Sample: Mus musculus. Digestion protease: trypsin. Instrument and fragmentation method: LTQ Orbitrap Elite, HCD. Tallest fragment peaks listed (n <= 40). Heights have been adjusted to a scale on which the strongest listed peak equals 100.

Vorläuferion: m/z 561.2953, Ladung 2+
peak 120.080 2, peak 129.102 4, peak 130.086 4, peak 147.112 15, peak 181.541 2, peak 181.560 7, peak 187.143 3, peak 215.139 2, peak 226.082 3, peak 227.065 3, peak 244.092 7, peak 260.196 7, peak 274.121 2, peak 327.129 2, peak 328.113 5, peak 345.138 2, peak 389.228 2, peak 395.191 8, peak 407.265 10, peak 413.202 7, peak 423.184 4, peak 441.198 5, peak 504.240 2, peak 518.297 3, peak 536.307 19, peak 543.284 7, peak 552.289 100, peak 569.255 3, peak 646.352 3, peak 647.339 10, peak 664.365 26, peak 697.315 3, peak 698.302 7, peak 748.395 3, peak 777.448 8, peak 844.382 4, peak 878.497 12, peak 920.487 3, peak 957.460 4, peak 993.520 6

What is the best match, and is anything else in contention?
QDTLQEFLK
How sure: very strong

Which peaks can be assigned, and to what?
147.112 = y1, 260.196 = y2, 407.265 = y3, 536.307 = y4, 664.365 = y5, 777.448 = y6, 389.228 = y6²⁺, 878.497 = y7, 993.520 = y8, 244.092 = b2, 345.138 = b3, 129.102 = y1-H2O, 130.086 = y1-NH3, 518.297 = y4-H2O, 646.352 = y5-H2O, 647.339 = y5-NH3, 226.082 = b2-H2O, 227.065 = b2-NH3, 327.129 = b3-H2O, 328.113 = b3-NH3, 441.198 = b4-NH3, 569.255 = b5-NH3, 697.315 = b6-H2O, 698.302 = b6-NH3, 844.382 = b7-H2O, 957.460 = b8-H2O, 552.289 = prec-H2O²⁺, 187.143 = internal TL-CO, 215.139 = internal TL, 120.080 = immonium F

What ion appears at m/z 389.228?
For m/z 389.228, the assignment is y6²⁺: the last 6 residues (LQEFLK), charge 2+.

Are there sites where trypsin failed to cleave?
Missed sites: 0.

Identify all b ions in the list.
b2 and b3.